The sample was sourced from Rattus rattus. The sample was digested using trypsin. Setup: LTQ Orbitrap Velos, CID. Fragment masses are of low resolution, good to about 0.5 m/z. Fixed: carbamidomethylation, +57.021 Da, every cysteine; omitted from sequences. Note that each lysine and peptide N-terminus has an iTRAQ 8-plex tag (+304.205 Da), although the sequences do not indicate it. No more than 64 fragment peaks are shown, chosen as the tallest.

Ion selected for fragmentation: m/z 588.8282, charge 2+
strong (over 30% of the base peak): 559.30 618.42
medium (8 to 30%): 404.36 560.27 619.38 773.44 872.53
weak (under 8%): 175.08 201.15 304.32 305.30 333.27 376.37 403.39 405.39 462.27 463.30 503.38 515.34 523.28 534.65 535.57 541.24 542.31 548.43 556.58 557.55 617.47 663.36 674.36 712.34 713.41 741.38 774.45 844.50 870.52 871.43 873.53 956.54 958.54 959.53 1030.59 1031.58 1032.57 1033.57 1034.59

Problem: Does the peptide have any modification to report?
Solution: None.

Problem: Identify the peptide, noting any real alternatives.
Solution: VVDPETGR
Certainty: 99%
Other possibilities: none close

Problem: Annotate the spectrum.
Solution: y3+ at 333.27, a1+ at 376.37, b1+ at 404.36, b1+ isotope at 405.39, b2+ at 503.38, y5+ at 559.30, y5+ isotope at 560.27, b3+ at 618.42, b3+ isotope at 619.38, y6+ at 674.36, y7+ at 773.44, y7+ isotope at 774.45, b5+ at 844.50